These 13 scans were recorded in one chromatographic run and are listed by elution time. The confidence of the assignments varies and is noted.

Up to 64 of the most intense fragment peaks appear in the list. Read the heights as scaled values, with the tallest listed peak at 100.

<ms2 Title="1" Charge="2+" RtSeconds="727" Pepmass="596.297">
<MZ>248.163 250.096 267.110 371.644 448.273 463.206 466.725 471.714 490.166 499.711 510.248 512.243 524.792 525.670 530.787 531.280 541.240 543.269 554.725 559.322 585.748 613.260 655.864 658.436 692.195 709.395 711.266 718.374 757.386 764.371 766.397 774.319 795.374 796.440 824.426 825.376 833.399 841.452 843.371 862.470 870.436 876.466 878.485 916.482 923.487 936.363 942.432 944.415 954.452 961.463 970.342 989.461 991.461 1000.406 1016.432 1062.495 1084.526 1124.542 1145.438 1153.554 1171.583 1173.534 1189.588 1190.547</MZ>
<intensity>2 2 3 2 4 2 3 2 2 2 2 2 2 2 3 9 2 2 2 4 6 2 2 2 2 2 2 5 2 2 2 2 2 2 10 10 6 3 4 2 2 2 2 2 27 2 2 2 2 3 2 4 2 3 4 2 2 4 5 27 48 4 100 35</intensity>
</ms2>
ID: EHVDFNTVTK as its M+2 isotope 65%
Marked peaks: 248.16 is y2; 267.11 is b2; 448.27 is y4; 463.21 is b8-NH3^2; 471.71 is b8^2; 709.40 is y6; 824.43 is y7; 843.37 is b7; 923.49 is y8; 942.43 is b8; 1189.59 is precursor

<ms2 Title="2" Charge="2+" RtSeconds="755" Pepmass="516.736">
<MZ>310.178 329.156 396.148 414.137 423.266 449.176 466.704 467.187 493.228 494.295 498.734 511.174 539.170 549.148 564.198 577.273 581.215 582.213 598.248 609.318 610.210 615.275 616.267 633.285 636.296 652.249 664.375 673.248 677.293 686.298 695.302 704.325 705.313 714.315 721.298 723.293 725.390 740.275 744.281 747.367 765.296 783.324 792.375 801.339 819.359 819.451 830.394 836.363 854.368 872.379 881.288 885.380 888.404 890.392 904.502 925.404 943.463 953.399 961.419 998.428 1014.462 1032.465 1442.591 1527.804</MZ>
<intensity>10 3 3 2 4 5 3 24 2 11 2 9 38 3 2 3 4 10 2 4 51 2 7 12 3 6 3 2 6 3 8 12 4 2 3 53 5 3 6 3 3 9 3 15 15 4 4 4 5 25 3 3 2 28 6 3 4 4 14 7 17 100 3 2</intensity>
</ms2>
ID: AAADADALYK with an aluminium ion in place of three protons (+23.958 Da); the site is not settled 90%
Marked peaks: 310.18 is y2; 423.27 is y3; 494.30 is y4; 511.17 is a6; 539.17 is b6; 582.21 is a7; 610.21 is b7; 615.28 is y5-H2O; 616.27 is y5-NH3; 633.29 is y5; 695.30 is a8; 704.33 is y6; 723.29 is b8; 801.34 is y7-H2O; 819.36 is y7; 872.38 is y8-H2O; 890.39 is y8; 961.42 is y9; 1032.47 is precursor

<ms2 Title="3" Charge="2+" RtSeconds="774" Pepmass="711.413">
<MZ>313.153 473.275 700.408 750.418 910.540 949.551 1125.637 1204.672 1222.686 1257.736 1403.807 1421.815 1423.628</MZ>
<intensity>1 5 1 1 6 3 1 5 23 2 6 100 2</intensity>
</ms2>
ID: AKPNTPLAGVPGTAK 90%
Marked peaks: 313.15 is internal PNT; 473.28 is y5; 700.41 is y8; 910.54 is y10; 949.55 is b10; 1125.64 is y12; 1204.67 is b13; 1222.69 is y13; 1421.82 is precursor

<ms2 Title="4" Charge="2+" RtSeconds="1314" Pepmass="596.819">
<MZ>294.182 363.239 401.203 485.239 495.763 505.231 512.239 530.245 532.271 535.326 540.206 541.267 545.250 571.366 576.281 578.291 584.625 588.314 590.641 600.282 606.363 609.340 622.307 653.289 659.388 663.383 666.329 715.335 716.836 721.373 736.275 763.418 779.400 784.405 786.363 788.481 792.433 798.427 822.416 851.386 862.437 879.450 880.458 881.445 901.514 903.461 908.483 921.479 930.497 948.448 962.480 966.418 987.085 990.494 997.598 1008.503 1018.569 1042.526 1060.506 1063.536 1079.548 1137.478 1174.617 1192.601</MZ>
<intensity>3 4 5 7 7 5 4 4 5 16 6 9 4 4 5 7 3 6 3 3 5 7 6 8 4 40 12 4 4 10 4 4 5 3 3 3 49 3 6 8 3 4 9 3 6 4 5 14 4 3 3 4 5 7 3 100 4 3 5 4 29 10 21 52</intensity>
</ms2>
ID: IASEEGAGALFK 99%
Marked peaks: 294.18 is y2; 401.20 is b4; 512.24 is b5-H2O; 530.25 is b5; 535.33 is y5; 606.36 is y6; 663.38 is y7; 715.34 is b8; 786.36 is b9; 792.43 is y8; 881.45 is b10-H2O; 903.46 is y9-H2O; 921.48 is y9; 990.49 is y10-H2O; 1008.50 is y10; 1079.55 is y11

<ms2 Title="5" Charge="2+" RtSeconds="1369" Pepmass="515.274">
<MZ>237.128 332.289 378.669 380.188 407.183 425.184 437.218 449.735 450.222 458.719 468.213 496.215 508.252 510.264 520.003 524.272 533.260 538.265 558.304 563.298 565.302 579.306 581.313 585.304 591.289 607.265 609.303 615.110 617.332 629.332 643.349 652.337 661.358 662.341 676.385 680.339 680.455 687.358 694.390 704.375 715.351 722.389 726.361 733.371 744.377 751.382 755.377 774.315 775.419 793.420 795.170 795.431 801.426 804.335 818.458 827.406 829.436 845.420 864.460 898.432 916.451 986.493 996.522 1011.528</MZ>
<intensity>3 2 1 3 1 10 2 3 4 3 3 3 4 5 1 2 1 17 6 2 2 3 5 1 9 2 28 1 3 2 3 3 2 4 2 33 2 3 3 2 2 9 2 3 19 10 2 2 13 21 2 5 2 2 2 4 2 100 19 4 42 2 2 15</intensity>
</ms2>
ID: LATGEHIAAF 99%
Marked peaks: 237.13 is y2; 425.18 is internal TGEH; 437.22 is internal GEHI; 449.74 is y9-H2O^2; 558.30 is y5; 591.29 is b6-H2O; 609.30 is b6; 687.36 is y6; 694.39 is a7; 704.38 is b7-H2O; 722.39 is b7; 726.36 is y7-H2O; 744.38 is y7; 775.42 is b8-H2O; 793.42 is b8; 827.41 is y8-H2O; 845.42 is y8; 864.46 is b9; 898.43 is y9-H2O; 916.45 is y9

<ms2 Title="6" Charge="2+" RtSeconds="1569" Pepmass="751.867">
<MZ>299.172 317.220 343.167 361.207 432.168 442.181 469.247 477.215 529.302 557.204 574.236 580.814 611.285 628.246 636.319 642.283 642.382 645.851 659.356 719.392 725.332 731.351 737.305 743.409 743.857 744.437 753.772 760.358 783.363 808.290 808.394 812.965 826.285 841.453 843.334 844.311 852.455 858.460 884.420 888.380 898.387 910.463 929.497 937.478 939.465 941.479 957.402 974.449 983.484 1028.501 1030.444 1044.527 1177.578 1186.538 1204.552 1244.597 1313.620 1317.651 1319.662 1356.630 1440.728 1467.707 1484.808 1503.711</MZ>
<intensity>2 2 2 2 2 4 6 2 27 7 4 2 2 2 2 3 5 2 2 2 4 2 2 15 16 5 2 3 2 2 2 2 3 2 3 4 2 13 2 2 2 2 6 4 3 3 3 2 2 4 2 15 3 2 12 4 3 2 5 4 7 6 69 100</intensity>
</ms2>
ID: QGLC[Carbamidomethyl]DAN[Deamidated]TLPDGIK 95%
Marked peaks: 299.17 is b3; 317.22 is y3; 442.18 is b4-NH3; 529.30 is y5; 557.20 is b5-NH3; 574.24 is b5; 628.25 is b6-NH3; 642.38 is y6; 843.33 is b8-H2O; 844.31 is b8-NH3; 858.46 is y8; 929.50 is y9; 957.40 is b9-NH3; 974.45 is b9; 1044.53 is y10; 1186.54 is y11-H2O; 1204.55 is y11; 1317.65 is y12; 1356.63 is b13

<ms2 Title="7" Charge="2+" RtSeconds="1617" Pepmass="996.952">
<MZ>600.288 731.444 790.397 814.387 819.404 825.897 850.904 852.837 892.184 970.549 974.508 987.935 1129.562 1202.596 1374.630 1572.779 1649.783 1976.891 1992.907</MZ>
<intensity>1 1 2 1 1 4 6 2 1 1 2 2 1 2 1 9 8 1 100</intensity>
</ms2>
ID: YEEPTGNLDQ[Deamidated]NAAEALEK 25%; or YEEPTGNLDQN[Deamidated]AAEALEK 25%
Marked peaks, assuming the first: 850.90 is y16^2; 987.94 is precursor-H2O^2; 1202.60 is y11; 1992.91 is precursor

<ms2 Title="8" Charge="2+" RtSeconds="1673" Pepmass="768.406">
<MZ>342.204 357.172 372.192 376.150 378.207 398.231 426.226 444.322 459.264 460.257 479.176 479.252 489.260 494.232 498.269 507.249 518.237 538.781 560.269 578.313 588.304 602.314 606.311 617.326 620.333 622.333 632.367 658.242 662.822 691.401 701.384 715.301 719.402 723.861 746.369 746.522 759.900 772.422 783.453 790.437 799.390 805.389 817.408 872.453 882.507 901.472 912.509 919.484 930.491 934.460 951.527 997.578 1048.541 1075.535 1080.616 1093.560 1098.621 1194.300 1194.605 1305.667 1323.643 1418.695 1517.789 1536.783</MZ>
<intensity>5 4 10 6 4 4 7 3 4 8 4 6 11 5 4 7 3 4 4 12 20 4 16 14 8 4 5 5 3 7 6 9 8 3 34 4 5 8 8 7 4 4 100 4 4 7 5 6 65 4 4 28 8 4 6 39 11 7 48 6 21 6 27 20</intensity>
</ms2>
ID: VLETYLAEQVQN[Deamidated]K 45%; or VLETYLAEQVQ[Deamidated]NK 40%; or VLETYLAEQ[Deamidated]VQNK 10%
Marked peaks, assuming the first: 342.20 is b3; 372.19 is y3-H2O; 507.25 is internal LETY; 588.30 is b5-H2O; 606.31 is b5; 617.33 is y5; 691.40 is a6; 701.38 is b6-H2O; 719.40 is b6; 746.37 is y6; 759.90 is precursor-NH3^2; 772.42 is b7-H2O; 790.44 is b7; 799.39 is y7-H2O; 817.41 is y7; 901.47 is b8-H2O; 919.48 is b8; 930.49 is y8; 1075.54 is y9-H2O; 1093.56 is y9; 1194.61 is y10; 1323.64 is y11

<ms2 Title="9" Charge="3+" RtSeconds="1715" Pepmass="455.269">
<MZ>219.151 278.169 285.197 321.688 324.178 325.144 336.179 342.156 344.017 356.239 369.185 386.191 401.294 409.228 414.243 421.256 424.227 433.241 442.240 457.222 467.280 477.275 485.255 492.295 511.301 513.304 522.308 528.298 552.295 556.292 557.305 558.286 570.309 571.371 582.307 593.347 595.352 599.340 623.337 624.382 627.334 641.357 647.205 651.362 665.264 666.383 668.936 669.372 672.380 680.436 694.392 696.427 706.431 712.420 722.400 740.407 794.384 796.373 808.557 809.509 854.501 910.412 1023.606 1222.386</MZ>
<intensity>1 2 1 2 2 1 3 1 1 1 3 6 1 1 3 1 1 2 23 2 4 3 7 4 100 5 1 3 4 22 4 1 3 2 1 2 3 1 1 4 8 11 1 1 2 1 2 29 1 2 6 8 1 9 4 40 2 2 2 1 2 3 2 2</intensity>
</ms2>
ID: FTHVALALPT[Dehydrated]VGR 85%
Marked peaks: 414.24 is y4; 421.26 is internal HVAL; 485.26 is b4; 511.30 is y5; 556.29 is b5; 624.38 is y6; 651.36 is b6-H2O; 669.37 is b6; 722.40 is b7-H2O; 740.41 is b7

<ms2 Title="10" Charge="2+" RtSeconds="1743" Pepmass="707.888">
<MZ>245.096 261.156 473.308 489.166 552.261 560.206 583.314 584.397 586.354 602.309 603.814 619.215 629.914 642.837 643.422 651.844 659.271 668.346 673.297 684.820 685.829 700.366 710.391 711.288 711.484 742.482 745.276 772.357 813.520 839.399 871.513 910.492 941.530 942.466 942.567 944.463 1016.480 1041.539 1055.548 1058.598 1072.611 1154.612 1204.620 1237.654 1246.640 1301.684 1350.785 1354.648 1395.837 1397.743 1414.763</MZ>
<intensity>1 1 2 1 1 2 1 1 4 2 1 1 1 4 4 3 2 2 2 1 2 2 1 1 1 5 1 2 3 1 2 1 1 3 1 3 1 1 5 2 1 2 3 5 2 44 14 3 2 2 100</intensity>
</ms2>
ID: IPM[Oxidation]DQ[Deamidated]AVGLLVNK 98%
Marked peaks: 261.16 is y2; 473.31 is y4; 489.17 is internal PM[Oxidation]DQ[Deamidated]; 560.21 is internal PM[Oxidation]DQ[Deamidated]A; 642.84 is y12-NH3^2; 643.42 is y6; 659.27 is internal PM[Oxidation]DQ[Deamidated]AV; 673.30 is b6; 742.48 is y7; 772.36 is b7; 813.52 is y8; 942.47 is b9; 942.57 is y9; 1055.55 is b10; 1154.61 is b11; 1204.62 is y11; 1301.68 is y12; 1414.76 is precursor

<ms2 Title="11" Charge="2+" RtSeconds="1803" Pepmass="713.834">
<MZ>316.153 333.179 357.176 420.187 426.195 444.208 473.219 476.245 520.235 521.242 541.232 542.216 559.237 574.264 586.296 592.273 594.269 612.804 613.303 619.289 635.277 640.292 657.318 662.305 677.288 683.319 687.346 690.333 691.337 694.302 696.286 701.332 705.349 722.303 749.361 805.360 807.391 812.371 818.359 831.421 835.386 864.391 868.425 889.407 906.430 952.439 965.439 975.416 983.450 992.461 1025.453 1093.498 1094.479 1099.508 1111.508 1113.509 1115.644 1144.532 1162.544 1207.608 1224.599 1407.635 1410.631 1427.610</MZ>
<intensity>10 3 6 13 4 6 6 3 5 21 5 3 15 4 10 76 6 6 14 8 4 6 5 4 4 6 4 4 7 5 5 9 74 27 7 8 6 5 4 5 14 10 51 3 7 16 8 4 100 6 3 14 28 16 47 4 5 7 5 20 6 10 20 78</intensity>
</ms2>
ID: SDLQDYIATHYT 99%
Marked peaks: 316.15 is b3; 357.18 is internal DLQ; 420.19 is y3; 426.20 is b4-H2O; 444.21 is b4; 473.22 is internal ATHY; 521.24 is y4; 541.23 is b5-H2O; 542.22 is b5-NH3; 559.24 is b5; 574.26 is y5-H2O; 592.27 is y5; 612.80 is y10^2; 687.35 is y6-H2O; 694.30 is a6; 705.35 is y6; 722.30 is b6; 807.39 is a7; 818.36 is b7-NH3; 835.39 is b7; 868.43 is y7; 889.41 is b8-NH3; 906.43 is b8; 965.44 is y8-H2O; 983.45 is y8; 1093.50 is y9-H2O; 1094.48 is y9-NH3; 1111.51 is y9; 1144.53 is b10; 1224.60 is y10

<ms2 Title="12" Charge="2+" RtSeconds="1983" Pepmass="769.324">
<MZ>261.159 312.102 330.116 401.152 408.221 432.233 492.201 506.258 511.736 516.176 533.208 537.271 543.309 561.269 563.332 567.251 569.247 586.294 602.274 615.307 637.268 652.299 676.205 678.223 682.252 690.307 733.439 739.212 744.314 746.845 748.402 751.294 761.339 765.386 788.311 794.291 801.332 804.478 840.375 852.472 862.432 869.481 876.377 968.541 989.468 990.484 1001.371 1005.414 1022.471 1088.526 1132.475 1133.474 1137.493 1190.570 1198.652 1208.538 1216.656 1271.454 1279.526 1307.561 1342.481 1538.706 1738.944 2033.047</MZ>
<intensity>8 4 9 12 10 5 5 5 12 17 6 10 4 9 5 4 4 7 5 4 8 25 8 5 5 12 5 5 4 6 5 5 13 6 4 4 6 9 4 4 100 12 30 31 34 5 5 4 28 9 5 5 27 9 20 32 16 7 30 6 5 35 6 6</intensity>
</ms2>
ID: C[Pyro-carbamidomethyl]SVADC[Carbamidomethyl]PLDEFNK 70%
Marked peaks: 261.16 is y2; 312.10 is b3-H2O; 330.12 is b3; 401.15 is b4; 408.22 is y3; 511.74 is y8^2; 516.18 is b5; 537.27 is y4; 569.25 is y9^2; 652.30 is y5; 676.21 is b6; 765.39 is y6; 862.43 is y7; 1001.37 is b9; 1022.47 is y8; 1137.49 is y9; 1208.54 is y10

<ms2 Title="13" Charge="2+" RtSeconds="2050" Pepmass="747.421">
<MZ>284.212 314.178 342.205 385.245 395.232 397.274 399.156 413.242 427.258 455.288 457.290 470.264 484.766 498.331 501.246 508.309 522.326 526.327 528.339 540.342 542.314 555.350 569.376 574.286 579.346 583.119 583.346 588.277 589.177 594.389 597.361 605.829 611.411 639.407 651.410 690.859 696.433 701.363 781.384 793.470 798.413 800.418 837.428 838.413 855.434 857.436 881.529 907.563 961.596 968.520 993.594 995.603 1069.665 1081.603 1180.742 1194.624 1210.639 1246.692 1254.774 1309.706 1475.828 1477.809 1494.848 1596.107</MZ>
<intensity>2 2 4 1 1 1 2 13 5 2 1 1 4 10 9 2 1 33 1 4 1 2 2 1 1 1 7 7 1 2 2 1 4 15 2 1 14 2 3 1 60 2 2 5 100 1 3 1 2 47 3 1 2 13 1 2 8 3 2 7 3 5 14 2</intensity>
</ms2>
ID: ALVQ[Deamidated]LIGPLSPNDR 99%
Marked peaks: 342.21 is internal LVQ[Deamidated]; 385.25 is a4; 395.23 is b4-H2O; 413.24 is b4; 455.29 is internal LVQ[Deamidated]L; 484.77 is y9^2; 498.33 is a5; 501.25 is y4; 508.31 is b5-H2O; 526.33 is b5; 588.28 is y5; 605.83 is y11^2; 611.41 is a6; 639.41 is b6; 696.43 is b7; 701.36 is y6; 781.38 is y7-NH3; 798.41 is y7; 837.43 is y8-H2O; 838.41 is y8-NH3; 855.43 is y8; 968.52 is y9; 993.59 is b10; 1081.60 is y10; 1210.64 is y11; 1309.71 is y12

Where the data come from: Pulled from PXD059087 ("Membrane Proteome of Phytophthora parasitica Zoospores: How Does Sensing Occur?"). The material is from Phytophthora nicotianae. Experimental condition: material: zoospore flagella membrane fraction; time: zoospore stage; medium: V8 liquid medium, then 2% water agar for 7 days, zoospores released in water; extract: membrane-enriched (Mem-PER), SDS-PAGE gel band in-gel tryptic digest. The digesting enzyme was trypsin. Data acquired on timsTOF Pro.